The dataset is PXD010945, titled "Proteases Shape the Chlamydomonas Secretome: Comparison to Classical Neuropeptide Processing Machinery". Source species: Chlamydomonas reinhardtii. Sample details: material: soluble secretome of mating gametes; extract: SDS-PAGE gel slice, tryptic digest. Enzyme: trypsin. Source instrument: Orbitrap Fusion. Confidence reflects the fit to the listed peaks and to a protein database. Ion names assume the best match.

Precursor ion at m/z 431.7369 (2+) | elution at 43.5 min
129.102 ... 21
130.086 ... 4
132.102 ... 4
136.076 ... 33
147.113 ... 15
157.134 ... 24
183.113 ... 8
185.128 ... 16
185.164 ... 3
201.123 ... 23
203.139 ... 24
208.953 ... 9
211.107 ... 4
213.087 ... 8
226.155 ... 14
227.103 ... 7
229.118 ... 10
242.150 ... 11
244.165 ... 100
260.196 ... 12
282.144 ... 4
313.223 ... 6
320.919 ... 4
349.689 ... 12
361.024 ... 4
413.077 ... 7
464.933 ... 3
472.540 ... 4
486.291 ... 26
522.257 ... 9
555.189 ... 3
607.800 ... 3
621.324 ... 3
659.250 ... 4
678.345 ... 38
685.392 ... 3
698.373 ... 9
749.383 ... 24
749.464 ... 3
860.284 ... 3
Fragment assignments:
- 147.113: y1 +K
- 244.165: y2 +P
- 522.257: y4 +YD
- 621.324: y5 +V
- 678.345: y6 +G
- 749.383: y7 +A
- 185.128: b2 +LA
- 242.150: b3 +G
- 129.102: y1-18
- 130.086: y1-17
- 226.155: y2-18
- 157.134: a2
- 213.087: internal DP
- 136.076: immonium Y
ID: LAGVYDPK
Confidence: 0.99
Elemental formula: C40H63N9O12; Calculated monoisotopic mass: 861.4596 Da; Cleavages seen: 6 of 7; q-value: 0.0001; Protein match: malate dehydrogenase (MDH2, P93106); Protein positions: 169-176; Species: Chlamydomonas reinhardtii; Precursor neutral mass: 861.459 Da